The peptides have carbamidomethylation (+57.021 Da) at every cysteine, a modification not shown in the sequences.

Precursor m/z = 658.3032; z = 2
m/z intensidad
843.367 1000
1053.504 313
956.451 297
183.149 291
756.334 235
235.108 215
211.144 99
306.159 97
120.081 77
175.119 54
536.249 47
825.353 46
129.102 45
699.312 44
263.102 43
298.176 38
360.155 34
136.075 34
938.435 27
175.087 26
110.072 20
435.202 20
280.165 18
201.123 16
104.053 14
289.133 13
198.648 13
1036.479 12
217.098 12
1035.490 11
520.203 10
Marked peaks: 843.367 [y7+], 1053.504 [y9+], 956.451 [y8+], 183.149 [internal-PL-CO], 756.334 [y6+], 235.108 [a2+], 211.144 [internal-PL], 306.159 [y2+], 120.081 [Imm-F], 175.119 [y1+], 536.249 [y4+], 825.353 [y7-H2O+], 699.312 [y5+], 263.102 [b2+], 298.176 [internal-PLS], 360.155 [b3+], 136.075 [Imm-Y], 938.435 [y8-H2O+], 435.202 [y3+], 280.165 [internal-PLS-H2O], 201.123 [internal-LS], 104.053 [Imm-M], 289.133 [y2-NH3+], 1036.479 [y9-NH3+], 1035.490 [y9-H2O+]
Best match: DFPLSGYTEMR
Conf.: near certain, 99%
PTMs: none
Formula: C58H86N14O19S
Calculated monoisotopic mass: 1314.5914 Da
Mass error: +0.3 ppm
Matched intensity: 96%
Bonds covered: 9 of 10
Order taken from the database: D1-F2

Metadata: The analysed material came from Schistosoma mansoni. Conditions of this sample: material: esophageal fragment; time: adult, 45 days after mouse infection. For digestion, trypsin was used.